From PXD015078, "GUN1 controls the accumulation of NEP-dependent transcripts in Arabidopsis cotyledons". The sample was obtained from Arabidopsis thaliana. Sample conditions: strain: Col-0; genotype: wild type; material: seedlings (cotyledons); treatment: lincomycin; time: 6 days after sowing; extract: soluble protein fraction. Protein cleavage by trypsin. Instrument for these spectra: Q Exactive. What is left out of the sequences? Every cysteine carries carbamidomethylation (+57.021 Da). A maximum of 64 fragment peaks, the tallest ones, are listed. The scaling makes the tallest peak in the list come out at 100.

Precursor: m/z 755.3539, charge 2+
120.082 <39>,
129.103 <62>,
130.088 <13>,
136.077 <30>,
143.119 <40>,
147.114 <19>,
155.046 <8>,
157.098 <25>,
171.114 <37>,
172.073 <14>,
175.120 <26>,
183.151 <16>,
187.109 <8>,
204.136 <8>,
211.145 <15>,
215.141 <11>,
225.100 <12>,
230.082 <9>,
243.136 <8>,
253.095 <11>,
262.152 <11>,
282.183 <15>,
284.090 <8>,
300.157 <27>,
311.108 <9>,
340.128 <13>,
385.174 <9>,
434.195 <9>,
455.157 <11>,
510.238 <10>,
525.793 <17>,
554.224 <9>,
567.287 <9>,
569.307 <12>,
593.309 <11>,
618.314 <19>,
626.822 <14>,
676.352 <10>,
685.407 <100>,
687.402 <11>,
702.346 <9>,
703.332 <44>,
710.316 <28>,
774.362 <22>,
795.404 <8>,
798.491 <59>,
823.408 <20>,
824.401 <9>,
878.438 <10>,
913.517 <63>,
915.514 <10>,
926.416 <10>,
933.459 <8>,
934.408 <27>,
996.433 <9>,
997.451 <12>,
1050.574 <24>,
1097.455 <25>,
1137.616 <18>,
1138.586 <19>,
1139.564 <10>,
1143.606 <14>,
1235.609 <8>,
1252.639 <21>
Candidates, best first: {"GIELYCAPTADGS(fo)K": 0.85, "anything else": 0.15}
Modifications: formylation on S13
Calculated mass: 1508.6817 Da
Error: +7.6 ppm
Fragment ions:
  129.10 y1-H2O
  130.09 y1-NH3
  136.08 imm. Y
  143.12 a2
  147.11 y1
  171.11 b2
  300.16 b3
  385.17 internal PTAD
  434.20 y4
  703.33 y7
  774.36 y8
  934.41 y9
  1097.46 y10